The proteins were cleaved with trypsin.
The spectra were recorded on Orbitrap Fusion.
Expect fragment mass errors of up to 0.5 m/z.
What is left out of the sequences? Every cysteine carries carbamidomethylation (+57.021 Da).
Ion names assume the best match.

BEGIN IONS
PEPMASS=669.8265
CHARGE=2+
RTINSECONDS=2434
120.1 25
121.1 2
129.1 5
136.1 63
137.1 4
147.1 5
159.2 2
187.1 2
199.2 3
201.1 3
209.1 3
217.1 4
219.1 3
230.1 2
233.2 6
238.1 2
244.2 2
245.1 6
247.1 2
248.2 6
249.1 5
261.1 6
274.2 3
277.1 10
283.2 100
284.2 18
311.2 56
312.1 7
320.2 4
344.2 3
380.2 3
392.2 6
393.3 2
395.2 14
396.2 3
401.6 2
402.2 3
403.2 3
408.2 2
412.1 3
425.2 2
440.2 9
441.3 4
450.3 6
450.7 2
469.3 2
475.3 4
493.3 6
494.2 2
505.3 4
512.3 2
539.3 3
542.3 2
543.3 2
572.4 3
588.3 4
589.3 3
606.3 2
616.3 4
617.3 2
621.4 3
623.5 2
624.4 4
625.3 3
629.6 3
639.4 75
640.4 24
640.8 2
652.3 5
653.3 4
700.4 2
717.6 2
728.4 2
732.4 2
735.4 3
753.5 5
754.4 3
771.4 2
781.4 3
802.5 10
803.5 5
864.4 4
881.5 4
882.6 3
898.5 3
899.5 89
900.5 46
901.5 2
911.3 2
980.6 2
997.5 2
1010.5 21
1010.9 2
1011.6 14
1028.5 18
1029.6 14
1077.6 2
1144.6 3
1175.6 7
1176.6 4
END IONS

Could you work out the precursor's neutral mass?
1337.638 Da, the result of (m/z minus 1.00728) times 2.

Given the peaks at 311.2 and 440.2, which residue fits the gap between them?
That is a gap of 129.0, so it matches glutamate (E) (residue mass 129.0).

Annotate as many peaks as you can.
  147.1 y1 +K
  248.2 y2 +T
  395.2 y3 +F
  542.3 y4 +F
  639.4 y5 +P
  802.5 y6 +Y
  899.5 y7 +P
  1028.5 y8 +E
  1175.6 y9 +F
  311.2 b2 +YF
  440.2 b3 +E
  700.4 b5 +PY
  129.1 y1-H2O
  230.1 y2-H2O
  621.4 y5-H2O
  881.5 y7-H2O
  1010.5 y8-H2O
  283.2 a2
  412.1 a3
  120.1 immonium F
  396.2 y3 isotope
  640.4 y5 isotope
  803.5 y6 isotope
  900.5 y7 isotope
  1029.6 y8 isotope
  1176.6 y9 isotope

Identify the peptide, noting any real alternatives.
YFEPYPFFTK (confidence 0.99)

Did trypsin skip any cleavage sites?
None were missed.